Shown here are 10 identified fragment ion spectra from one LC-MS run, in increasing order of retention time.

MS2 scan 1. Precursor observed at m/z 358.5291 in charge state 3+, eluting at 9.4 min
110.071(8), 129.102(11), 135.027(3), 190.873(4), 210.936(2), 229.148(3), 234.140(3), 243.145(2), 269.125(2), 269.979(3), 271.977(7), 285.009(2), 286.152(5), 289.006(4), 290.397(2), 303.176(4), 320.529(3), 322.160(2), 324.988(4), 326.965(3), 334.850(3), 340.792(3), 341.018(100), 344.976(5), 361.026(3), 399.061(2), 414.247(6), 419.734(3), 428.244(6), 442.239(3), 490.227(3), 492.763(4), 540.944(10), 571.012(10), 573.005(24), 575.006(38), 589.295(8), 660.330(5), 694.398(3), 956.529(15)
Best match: REKAVRDEA
ID confidence: near certain, 99%
Lower-ranked matches: none
PTMs: none
Annotation:
234.140,b4-H2O++
243.145,b4++
269.125,b2-NH3
286.152,b2
322.160,y6-NH3++
414.247,b3
419.734,b7-NH3++
428.244,b7++
490.227,y4
492.763,b8++
589.295,y5
660.330,y6

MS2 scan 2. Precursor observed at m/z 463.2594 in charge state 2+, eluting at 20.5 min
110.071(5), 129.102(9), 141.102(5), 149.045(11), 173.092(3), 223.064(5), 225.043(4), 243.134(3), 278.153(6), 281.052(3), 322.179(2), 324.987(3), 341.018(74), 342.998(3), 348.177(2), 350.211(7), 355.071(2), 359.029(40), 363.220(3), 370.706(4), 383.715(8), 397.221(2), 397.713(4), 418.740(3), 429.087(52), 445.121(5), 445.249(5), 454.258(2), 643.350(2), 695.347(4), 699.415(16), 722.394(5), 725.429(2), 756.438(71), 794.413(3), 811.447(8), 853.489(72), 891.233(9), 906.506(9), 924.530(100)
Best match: AEGHTKAVL
ID confidence: very likely, 85%
Lower-ranked matches: none
PTMs: none
Annotation:
110.071,imm(H)
173.092,a2
348.177,b7++
363.220,y7++
397.713,b8++
418.740,y8-H2O++
454.258,p-H2O++
695.347,b7
725.429,y7
794.413,b8

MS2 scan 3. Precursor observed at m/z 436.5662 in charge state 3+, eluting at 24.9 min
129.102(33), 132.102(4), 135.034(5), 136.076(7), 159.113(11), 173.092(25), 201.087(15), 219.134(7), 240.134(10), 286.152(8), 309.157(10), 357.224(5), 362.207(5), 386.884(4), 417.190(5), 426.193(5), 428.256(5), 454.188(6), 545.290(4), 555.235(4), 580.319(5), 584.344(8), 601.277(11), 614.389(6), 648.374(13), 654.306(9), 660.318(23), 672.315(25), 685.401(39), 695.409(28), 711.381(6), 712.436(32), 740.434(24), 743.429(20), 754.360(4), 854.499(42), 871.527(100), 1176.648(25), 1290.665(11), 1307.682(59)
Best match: REMKDLKEKM
ID confidence: very likely, 90%
Lower-ranked matches: none
PTMs: none
Annotation:
286.152,b2
417.190,b3
545.290,b4
648.374,y5
660.318,b5
1307.682,p

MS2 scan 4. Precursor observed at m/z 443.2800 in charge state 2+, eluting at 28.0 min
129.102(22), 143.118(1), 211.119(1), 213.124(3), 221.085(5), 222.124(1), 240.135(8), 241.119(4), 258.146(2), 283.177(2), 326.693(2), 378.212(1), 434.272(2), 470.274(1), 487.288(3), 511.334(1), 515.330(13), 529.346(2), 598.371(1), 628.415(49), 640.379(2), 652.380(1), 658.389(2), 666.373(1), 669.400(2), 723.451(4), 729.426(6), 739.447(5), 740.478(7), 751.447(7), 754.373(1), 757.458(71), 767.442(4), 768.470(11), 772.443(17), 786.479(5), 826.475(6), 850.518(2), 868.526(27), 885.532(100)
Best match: KEIARAVV
ID confidence: near certain, 99%
Lower-ranked matches: none
PTMs: none
Annotation:
213.124,b4-NH3++
240.135,b2-H2O
241.119,b2-NH3
258.146,b2
326.693,b6-NH3++
434.272,p-H2O++
470.274,int(EIAR)
515.330,y5
598.371,b5
628.415,y6
652.380,b6-NH3
669.400,b6
739.447,y7-H2O
740.478,a7
751.447,b7-NH3
757.458,y7
768.470,b7

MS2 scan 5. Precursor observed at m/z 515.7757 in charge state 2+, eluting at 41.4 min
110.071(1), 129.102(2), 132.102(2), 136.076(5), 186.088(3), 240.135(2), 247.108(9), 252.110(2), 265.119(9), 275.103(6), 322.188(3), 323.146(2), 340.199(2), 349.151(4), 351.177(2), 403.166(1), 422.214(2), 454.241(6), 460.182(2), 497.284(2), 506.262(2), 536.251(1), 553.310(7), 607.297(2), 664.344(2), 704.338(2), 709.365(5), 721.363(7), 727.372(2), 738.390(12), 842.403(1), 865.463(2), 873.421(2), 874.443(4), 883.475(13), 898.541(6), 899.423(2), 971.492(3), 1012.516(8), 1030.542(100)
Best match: RPSGVPDRF
ID confidence: very likely, 90%
Lower-ranked matches: none
PTMs: none
Annotation:
322.188,y2
497.284,b5
709.365,b7
865.463,b8
874.443,y8
1030.542,p
Probably mixed in: EYGQVNHAL, charge 2, m/z 515.75; its peaks: y1 132.102, y3 340.199, y4 454.241, y5 553.310, y7 738.390

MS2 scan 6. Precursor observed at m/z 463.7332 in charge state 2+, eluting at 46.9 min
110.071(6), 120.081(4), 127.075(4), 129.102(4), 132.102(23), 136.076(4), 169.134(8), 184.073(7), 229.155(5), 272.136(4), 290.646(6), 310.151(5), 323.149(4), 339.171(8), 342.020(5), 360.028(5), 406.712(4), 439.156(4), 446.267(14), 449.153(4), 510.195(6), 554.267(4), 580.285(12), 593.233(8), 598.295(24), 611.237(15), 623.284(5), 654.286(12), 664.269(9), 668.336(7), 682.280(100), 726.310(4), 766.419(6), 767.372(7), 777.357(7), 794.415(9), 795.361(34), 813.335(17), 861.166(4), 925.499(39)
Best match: TAHGEDALL
ID confidence: near certain, 98%
Lower-ranked matches: none
PTMs: none
Annotation:
110.071,imm(H)
132.102,y1
310.151,b3
439.156,int(HGED)
593.233,b6-H2O
611.237,b6
654.286,a7
664.269,b7-H2O
682.280,b7
767.372,a8
777.357,b8-H2O
795.361,b8

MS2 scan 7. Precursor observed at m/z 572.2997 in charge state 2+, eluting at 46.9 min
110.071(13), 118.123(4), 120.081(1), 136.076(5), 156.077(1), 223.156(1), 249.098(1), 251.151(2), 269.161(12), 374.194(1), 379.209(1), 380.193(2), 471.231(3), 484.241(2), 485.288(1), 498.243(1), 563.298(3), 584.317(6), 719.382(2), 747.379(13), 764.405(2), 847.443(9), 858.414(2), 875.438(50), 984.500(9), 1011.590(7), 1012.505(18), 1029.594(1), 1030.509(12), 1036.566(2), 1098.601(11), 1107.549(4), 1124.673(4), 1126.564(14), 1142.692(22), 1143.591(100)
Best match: NRAELYQHL
ID confidence: near certain, 99%
Lower-ranked matches: none
PTMs: none
Annotation:
110.071,imm(H)
136.076,imm(Y)
251.151,y2-H2O
269.161,y2
374.194,b6++
379.209,y3-H2O
380.193,y3-NH3
471.231,b4
498.243,b8-NH3++
563.298,p-H2O++
584.317,b5
719.382,a6
747.379,b6
847.443,a7
858.414,b7-NH3
875.438,b7
984.500,a8
1012.505,b8
1143.591,p

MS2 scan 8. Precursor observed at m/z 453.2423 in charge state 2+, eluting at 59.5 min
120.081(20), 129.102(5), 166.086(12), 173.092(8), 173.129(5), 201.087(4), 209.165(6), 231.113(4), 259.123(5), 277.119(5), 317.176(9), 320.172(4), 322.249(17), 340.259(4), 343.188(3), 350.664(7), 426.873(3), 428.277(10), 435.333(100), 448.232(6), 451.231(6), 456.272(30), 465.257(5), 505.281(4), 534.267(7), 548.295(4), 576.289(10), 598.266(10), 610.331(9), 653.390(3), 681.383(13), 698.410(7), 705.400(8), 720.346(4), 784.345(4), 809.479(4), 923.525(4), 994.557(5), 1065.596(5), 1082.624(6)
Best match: AESIMKNL
ID confidence: very likely, 85%
Lower-ranked matches: none
PTMs: none
Annotation:
173.092,a2
201.087,b2
505.281,y4
705.400,y6
Probably mixed in: RWLPQKNAAQF, charge 3, m/z 453.58; its peaks: y1 166.086, b2 343.188, b3 456.272, b5 681.383, b6 809.479, b7 923.525, b8 994.557, b9 1065.596

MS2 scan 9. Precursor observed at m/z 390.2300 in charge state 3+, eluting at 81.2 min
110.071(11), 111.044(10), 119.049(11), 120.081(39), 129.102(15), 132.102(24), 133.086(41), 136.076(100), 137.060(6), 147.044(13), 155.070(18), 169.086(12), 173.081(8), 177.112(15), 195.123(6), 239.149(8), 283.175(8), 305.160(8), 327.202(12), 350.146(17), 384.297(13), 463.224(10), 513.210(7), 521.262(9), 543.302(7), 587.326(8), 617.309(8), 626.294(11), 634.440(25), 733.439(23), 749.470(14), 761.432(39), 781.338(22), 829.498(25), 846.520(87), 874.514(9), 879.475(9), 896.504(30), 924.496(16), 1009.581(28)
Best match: YPDHIKGLIL
ID confidence: very likely, 90%
Lower-ranked matches: none
PTMs: none
Annotation:
110.071,imm(H)
132.102,y1
136.076,imm(Y)
350.146,int(PDH)
513.210,b4
626.294,b5
896.504,a8
924.496,b8

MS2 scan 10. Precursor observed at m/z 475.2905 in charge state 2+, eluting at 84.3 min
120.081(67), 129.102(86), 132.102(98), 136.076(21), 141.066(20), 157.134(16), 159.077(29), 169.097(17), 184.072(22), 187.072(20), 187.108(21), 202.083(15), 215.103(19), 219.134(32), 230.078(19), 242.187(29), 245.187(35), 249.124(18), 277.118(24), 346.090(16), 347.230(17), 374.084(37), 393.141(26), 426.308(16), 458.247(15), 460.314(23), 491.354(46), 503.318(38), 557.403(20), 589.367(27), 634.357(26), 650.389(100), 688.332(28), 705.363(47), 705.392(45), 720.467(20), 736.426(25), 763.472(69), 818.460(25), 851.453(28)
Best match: KYSAAIALL
ID confidence: very likely, 85%
Lower-ranked matches: SVLYKGGLL, long shot, 10%
PTMs: none
Annotation, assuming the first:
132.102,y1
136.076,imm(Y)
245.187,y2
634.357,b6
705.392,b7

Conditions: The sample material stems from Homo sapiens. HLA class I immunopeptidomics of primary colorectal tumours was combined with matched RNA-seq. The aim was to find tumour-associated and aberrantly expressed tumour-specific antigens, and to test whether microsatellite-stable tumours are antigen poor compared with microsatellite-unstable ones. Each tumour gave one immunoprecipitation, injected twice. Sample conditions: material: primary tumor tissue (large intestine); clinical group: colorectal adenocarcinoma; extract: HLA class I peptides (W6/32 immunoprecipitation). Proteolytic digestion was not part of the sample preparation. The instrument was Orbitrap Ascend.